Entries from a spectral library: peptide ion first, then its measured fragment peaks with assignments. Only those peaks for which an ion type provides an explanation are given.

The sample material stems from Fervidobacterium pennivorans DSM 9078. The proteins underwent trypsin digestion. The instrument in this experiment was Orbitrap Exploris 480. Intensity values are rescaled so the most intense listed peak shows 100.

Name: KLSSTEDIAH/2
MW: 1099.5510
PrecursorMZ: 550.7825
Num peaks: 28
156.077 100 y1
209.103 4 y2-H2O
214.191 4 a2
224.176 6 b2-H2O
225.158 5 b2-NH3
227.114 36 y2
231.096 2 TE internal
242.187 8 b2
329.217 2 b3
340.197 10 y3
346.126 4 TED internal
433.156 5 STED internal
455.224 5 y4
542.271 4 parent-NH3++
584.260 2 y5
646.335 3 b6
685.318 6 y6
743.355 3 b7-H2O
761.364 13 b7
772.348 10 y7
841.377 3 y8-H2O
856.441 3 b8-H2O
859.378 45 y8
874.451 6 b8
927.480 4 b9-H2O
945.483 8 b9
954.447 2 y9-H2O
972.467 16 y9
Conf.: 99%

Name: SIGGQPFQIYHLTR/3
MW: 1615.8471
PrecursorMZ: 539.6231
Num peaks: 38
120.081 31 F immonium
136.076 28 Y immonium
173.128 100 a2
175.119 7 y1
183.113 2 b2-H2O
186.088 3 GQ internal
197.128 12 LT-H2O internal
201.123 17 b2
215.139 3 LT internal
217.134 11 PF-CO internal
226.119 3 QP internal
228.135 2 IGG internal
240.133 2 b3-H2O
243.108 6 GGQ internal
245.128 7 PF internal
249.160 8 IY-CO internal
258.142 3 b3
276.134 3 FQ internal
276.168 7 y2
277.154 2 IY internal
373.187 12 QPF internal
389.251 5 y3
456.755 2 y7-H2O++
457.250 3 y7-NH3++
486.271 3 PFQI internal
526.311 11 y4
579.311 2 y9-NH3++
587.822 17 y9++
642.845 4 y10-H2O++
643.341 4 y10-NH3++
680.362 5 y11++
689.373 20 y5
700.358 2 y12-NH3++
708.876 2 y12++
802.458 17 y6
930.515 19 y7
1077.581 10 y8
1174.635 25 y9
Conf.: 99%

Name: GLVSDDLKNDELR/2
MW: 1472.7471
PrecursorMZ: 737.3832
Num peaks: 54
143.118 50 a2
158.093 2 y1-NH3
159.112 3 VS-CO internal
171.113 48 b2
175.119 19 y1
185.165 7 LV-CO internal
187.108 9 VS internal
213.160 16 LV internal
215.140 3 EL-CO internal
242.186 3 a3
243.135 7 EL internal
270.182 17 b3
271.180 3 y2-NH3
284.125 3 VSD-H2O internal
288.204 25 y2
302.136 3 VSD internal
318.094 12 SDD internal
339.202 2 b4-H2O
357.214 6 b4
387.712 3 y6++
417.163 8 VSDD internal
417.245 19 y3
431.175 3 SDDL internal
444.252 7 y7++
501.765 6 y8++
532.275 8 y4
559.277 9 y9++
587.266 4 b6
593.789 3 b11++
594.284 4 y10-NH3++
602.795 36 y10++
629.288 3 y5-NH3
643.329 3 y11-H2O++
643.826 3 y11-H2O++ M+1
646.316 35 y5
652.330 30 y11++
700.359 2 b7
708.871 3 y12++
728.380 5 parent-H2O++
728.873 7 parent-NH3++
757.387 2 y6-NH3
774.412 40 y6
887.498 32 y7
985.503 4 y8-NH3
1002.523 30 y8
1057.520 4 b10
1099.542 3 y9-H2O
1100.523 3 y9-NH3
1117.550 30 y9
1186.568 12 b11
1187.563 12 y10-NH3
1204.583 100 y10
1286.625 2 y11-NH3
1303.652 22 y11
Conf.: 99%

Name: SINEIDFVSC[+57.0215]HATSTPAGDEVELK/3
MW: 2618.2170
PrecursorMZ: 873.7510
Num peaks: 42
120.081 32 F immonium
129.103 32 y1-H2O
130.087 6 y1-NH3
133.043 4 C(cam) immonium
147.113 15 y1
173.129 100 a2
201.124 25 b2
216.098 12 NE-CO internal
226.082 12 NE-H2O internal
228.136 5 IN internal
244.093 38 NE internal
260.197 18 y2
315.167 20 b3
341.146 6 PAGD internal
357.176 13 INE internal
371.228 8 y3-H2O
376.190 4 IDF internal
389.239 7 y3
426.197 6 b4-H2O
444.212 18 b4
470.188 5 PAGDE internal
488.310 5 y4
617.348 9 y5
719.352 5 y14-NH3++
789.399 12 y7
851.394 13 y16++
860.424 7 y8
900.929 5 y17++
957.489 42 y9
974.452 6 y18++
1023.464 5 y19-NH3++
1031.978 17 y19++
1058.543 7 y10
1088.516 13 y20++
1145.553 16 y11
1153.044 5 y21++
1201.548 5 y22-NH3++
1210.056 7 y22++
1246.623 14 y12
1317.651 11 y13
1701.779 5 y16
1702.777 7 y16 M+1
Conf.: 90%